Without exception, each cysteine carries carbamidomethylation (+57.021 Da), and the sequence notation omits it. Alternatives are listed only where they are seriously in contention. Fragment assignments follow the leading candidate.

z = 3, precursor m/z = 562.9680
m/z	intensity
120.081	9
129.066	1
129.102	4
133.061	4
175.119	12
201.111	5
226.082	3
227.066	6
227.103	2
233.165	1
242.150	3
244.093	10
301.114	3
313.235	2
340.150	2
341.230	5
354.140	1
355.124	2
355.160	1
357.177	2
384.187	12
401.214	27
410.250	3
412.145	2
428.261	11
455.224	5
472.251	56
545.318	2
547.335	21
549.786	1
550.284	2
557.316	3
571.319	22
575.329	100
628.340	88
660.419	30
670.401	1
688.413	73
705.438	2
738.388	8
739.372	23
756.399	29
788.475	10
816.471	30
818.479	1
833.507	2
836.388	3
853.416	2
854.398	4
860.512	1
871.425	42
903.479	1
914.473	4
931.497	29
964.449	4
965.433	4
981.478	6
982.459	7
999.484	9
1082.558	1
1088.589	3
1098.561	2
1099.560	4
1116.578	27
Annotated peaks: 175.119 = y1 | 401.214 = y3 | 201.111 = y3^2 | 472.251 = y4 | 571.319 = y5 | 628.340 = y6 | 756.399 = y7 | 871.425 = y8 | 999.484 = y9 | 341.230 = b3 | 428.261 = b4 | 575.329 = b5 | 688.413 = b6 | 816.471 = b7 | 931.497 = b8 | 1116.578 = b10 | 384.187 = y3-NH3 | 455.224 = y4-NH3 | 738.388 = y7-H2O | 739.372 = y7-NH3 | 853.416 = y8-H2O | 854.398 = y8-NH3 | 981.478 = y9-H2O | 982.459 = y9-NH3 | 410.250 = b4-H2O | 557.316 = b5-H2O | 670.401 = b6-H2O | 914.473 = b8-NH3 | 1098.561 = b10-H2O | 1099.560 = b10-NH3 | 549.786 = b10-H2O^2 | 550.284 = b10-NH3^2 | 313.235 = a3 | 547.335 = a5 | 660.419 = a6 | 788.475 = a7 | 1088.589 = a10 | 227.103 = int PE | 242.150 = int LQ | 244.093 = int QD | 301.114 = int DQG | 357.177 = int LQD | 120.081 = imm. F
Proposed peptide: RAISFLQDQGVAPER
Certainty: secure
Other contenders: nothing close
PTMs: none | Molecular formula: C73H119N23O23 | Calculated mass: 1685.8849 Da | Mass error: -1.6 ppm | Share of listed intensity explained: 94% | Backbone bonds with an ion: 11 of 14

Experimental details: Protein cleavage by trypsin. Instrument | Orbitrap Exploris 480.